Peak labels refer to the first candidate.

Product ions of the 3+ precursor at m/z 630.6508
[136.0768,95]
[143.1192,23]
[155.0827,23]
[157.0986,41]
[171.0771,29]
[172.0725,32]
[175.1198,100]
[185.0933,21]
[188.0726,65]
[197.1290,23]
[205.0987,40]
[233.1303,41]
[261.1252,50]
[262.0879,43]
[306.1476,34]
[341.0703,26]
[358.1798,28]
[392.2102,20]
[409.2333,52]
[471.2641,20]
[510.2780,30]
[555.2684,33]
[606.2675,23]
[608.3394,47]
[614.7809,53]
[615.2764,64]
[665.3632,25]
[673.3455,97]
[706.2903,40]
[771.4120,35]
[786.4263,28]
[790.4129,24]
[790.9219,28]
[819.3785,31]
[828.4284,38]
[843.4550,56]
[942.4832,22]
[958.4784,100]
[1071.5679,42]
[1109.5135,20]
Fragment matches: 136.0768 [Imm-Y], 157.0986 [int(SP-CO)], 175.1198 [y(1)+], 185.0933 [int(SP)], 233.1303 [int(PY-CO)], 261.1252 [int(PY)], 262.0879 [b(2)+], 358.1798 [int(PPY)], 392.2102 [y(3)-NH3+], 409.2333 [y(3)+], 471.2641 [int(PPYI)], 510.2780 [y(4)+], 665.3632 [y(11)-H2O++], 673.3455 [y(5)+], 706.2903 [b(6)+], 771.4120 [y(13)++], 786.4263 [y(6)+], 819.3785 [b(7)+], 843.4550 [y(7)+], 958.4784 [y(8)+], 1071.5679 [y(9)+]
Potential peptides:
#1 TC[+57.0215]SPPYILN[+0.9840]GIYTPHR: 99%
Chemical formula: C85H128N22O25S; Monoisotopic mass: 1888.9142 Da; Intensity explained: 61%; Cleavages seen: 11 of 15; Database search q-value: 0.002; Protein: BC026782 protein (Cfhr2, Q8R0I8); Location: 84-99; Protein's organism: Mus musculus; Residues whose order the peaks leave open: T1-C2, P4-Y6, P14-H15

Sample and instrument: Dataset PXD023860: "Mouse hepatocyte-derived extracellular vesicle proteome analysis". The sample was sourced from Mus musculus. Sample details: strain: AML12; material: extracellular vesicles from hepatocyte conditioned medium; genotype: wild type; medium: serum-free medium; time: 48 h conditioning; extract: ultracentrifugation EV pellet. For digestion, trypsin was used. The data come from Q Exactive.